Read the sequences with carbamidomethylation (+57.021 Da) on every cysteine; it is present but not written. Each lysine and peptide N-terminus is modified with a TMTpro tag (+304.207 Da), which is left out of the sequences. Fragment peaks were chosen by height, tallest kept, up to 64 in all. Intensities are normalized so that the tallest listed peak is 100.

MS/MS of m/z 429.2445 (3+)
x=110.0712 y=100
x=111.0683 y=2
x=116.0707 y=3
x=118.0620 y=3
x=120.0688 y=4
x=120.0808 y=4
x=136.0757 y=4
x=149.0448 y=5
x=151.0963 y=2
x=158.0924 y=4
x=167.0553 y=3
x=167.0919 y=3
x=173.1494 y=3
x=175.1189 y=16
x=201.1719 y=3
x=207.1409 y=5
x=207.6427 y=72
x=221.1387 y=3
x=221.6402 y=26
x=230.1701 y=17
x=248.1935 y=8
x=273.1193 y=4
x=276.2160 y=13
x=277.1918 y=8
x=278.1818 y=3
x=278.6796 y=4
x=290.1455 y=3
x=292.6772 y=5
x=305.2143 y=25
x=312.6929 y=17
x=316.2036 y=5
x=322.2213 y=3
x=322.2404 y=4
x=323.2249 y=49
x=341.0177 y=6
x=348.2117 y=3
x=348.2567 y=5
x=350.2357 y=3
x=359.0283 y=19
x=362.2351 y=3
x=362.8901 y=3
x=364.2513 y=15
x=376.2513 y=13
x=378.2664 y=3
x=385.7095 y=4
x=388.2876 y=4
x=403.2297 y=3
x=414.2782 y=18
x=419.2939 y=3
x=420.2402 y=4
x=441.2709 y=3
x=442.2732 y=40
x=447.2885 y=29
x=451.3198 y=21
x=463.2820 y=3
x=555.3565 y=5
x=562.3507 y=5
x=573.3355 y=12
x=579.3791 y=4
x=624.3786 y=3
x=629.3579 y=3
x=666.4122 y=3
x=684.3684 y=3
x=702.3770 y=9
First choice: AAHEGLIDR [almost certain, 99%]
Modifications: only the fixed ones | Precursor error: +0.5 ppm | Intensity explained: 35% | Backbone bonds with an ion: 8 of 8 | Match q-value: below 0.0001 | Protein: Dystonin (DST, Q03001) | Taxon: Homo sapiens | Observed mass: 1284.712 Da | Order not fixed by the main ion series: none
Interpreted peaks: 110.07 imm. H | 447.29 b(2) | 305.21 intact tag | 175.12 y(1) | 376.25 b(1) | 573.34 y(5) | 702.38 y(6) | 292.68 b(3)^2 | 348.26 a(1) | 158.09 y(1)-17 | 273.12 y(2)-17 | 385.71 b(5)^2 | 419.29 a(2) | 684.37 y(6)-18 | 403.23 y(3) | 290.15 y(2)

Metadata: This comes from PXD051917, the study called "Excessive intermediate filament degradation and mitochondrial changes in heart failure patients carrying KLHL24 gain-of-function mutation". This one is from Homo sapiens. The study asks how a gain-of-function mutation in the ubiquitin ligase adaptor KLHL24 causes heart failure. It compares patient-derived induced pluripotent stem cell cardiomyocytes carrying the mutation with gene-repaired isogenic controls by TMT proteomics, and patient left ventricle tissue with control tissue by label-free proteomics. Digestion: trypsin. How were the spectra acquired? On Orbitrap Exploris 480, using HCD.